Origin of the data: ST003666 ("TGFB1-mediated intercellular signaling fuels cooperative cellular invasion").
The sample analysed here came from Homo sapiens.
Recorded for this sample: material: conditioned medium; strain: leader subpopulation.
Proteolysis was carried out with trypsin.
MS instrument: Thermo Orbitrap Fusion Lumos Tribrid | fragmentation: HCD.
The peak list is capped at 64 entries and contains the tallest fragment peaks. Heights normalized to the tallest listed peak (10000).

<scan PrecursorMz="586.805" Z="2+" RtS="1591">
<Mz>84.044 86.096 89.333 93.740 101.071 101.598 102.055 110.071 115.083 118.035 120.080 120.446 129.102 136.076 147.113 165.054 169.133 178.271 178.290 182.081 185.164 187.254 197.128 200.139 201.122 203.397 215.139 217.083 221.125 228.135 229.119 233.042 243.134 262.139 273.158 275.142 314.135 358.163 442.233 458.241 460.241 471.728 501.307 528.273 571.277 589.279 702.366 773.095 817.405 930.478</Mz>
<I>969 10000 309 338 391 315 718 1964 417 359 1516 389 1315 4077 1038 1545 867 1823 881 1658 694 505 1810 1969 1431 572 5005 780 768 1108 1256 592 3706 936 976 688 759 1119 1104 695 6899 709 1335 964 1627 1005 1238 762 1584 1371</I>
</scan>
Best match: IEIDIEPTDK [99%]
Modified residues: none
Formula: C51H85N11O20
Calculated mass: 1171.5972 Da
Bond coverage: 6 of 9
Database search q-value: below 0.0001
Source protein: Ubiquitin-like protein NEDD8 (NEDD8, Q15843)
Measured neutral mass: 1171.595 Da
Termini: one end was not made by the enzyme
Order taken from the database: I1-E2, I3-D4, P7-T8
Peak labels:
| m/z | ion |
|---|---|
| 86.096 | Imm-L/I |
| 460.241 | y4 |
| 215.139 | a2 |
| 243.134 | b2 |
| 571.277 | y5-H2O |
| 201.122 | ID-CO internal |
| 930.478 | y8 |
| 129.102 | y1-H2O |
| 229.119 | ID internal |
| 702.366 | y6 |
| 358.163 | EID internal |
| 442.233 | y4-H2O |
| 147.113 | y1 |
| 589.279 | y5 |
| 84.044 | Imm-E-H2O |
| 262.139 | y2 |
| 217.083 | TD internal |
| 314.135 | PTD internal |
| 102.055 | Imm-E |